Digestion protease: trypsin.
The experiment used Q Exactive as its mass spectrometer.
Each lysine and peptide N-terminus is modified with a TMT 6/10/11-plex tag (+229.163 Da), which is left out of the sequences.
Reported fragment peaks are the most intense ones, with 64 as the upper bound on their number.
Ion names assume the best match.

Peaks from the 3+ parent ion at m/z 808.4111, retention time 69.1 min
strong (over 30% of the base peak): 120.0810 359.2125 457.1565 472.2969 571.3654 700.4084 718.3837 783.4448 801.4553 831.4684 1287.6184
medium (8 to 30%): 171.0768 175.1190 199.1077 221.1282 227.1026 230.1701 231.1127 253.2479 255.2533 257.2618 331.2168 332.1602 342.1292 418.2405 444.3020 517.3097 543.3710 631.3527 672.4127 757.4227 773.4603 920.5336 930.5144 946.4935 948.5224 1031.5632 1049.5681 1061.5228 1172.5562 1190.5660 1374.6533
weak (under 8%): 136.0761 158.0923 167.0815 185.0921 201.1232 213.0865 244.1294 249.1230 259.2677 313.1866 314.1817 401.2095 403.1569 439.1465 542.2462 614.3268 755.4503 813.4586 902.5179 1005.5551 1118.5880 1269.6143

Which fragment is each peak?
imm. F 120.0810 | y1-NH3 158.0923 | internal SP-H2O 167.0815 | y1 175.1190 | internal SP 185.0921 | internal PE-CO 199.1077 | internal LS 201.1232 | internal TF-CO 221.1282 | internal PE 227.1026 | whole tag 230.1701 | internal TF-H2O 231.1127 | internal VSG 244.1294 | internal TF 249.1230 | y3-NH3 314.1817 | a1 331.2168 | internal PED 342.1292 | b1 359.2125 | y4 418.2405 | a2 444.3020 | internal PEDD 457.1565 | b2 472.2969 | y5 517.3097 | a3 543.3710 | b3 571.3654 | y6-NH3 614.3268 | y6 631.3527 | a4 672.4127 | b4 700.4084 | y7 718.3837 | a5 773.4603 | b5-H2O 783.4448 | b5 801.4553 | y8-H2O 813.4586 | y8 831.4684 | a6 920.5336 | b6-H2O 930.5144 | y9 946.4935 | b6 948.5224 | b7-H2O 1031.5632 | b7 1049.5681 | y10 1061.5228 | b8-H2O 1118.5880 | y11-H2O 1172.5562 | y11 1190.5660 | y12-H2O 1269.6143 | y12 1287.6184 | y13 1374.6533

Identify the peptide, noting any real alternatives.
EIVETFTSPEDDLSNVSGVR
Assignment confidence: almost certain

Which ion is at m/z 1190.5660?
The signal at m/z 1190.5660 corresponds to y11, namely the last 11 residues (EDDLSNVSGVR), charge 1+.